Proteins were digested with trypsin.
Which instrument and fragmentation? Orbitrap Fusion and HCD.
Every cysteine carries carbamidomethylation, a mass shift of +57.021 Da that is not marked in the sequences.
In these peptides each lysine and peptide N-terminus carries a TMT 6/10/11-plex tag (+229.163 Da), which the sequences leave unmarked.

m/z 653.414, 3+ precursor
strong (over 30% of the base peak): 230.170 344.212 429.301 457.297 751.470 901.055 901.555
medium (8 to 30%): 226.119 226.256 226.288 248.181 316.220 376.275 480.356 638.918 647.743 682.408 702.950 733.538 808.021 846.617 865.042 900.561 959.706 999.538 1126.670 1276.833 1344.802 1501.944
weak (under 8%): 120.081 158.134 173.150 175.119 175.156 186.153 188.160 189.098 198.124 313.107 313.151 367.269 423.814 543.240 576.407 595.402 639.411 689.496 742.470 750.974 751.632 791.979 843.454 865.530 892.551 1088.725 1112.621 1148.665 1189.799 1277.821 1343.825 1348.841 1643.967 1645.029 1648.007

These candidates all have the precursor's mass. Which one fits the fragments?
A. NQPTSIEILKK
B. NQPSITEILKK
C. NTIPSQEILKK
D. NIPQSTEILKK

Best fit: D
b and y ion matches: 13 for A, 15 for B, 13 for C and 22 for D.

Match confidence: firm
Marked peaks: 376.275 is y1, 733.538 is y2, 367.269 is y2++, 846.617 is y3, 423.814 is y3++, 959.706 is y4, 480.356 is y4++, 1088.725 is y5, 1189.799 is y6, 595.402 is y6++, 1276.833 is y7, 638.918 is y7++, 702.950 is y8++, 1501.944 is y9, 751.470 is y9++, 808.021 is y10++, 344.212 is b1, 457.297 is b2, 682.408 is b4, 999.538 is b7, 1112.621 is b8, 791.979 is b10++, 742.470 is y9-H2O++, 316.220 is a1, 429.301 is a2, 647.743 is precursor-NH3+++, 198.124 is PQ-CO internal, 226.119 is PQ internal, 313.151 is PQS internal, 543.240 is PQSTE internal, 230.170 is tag ion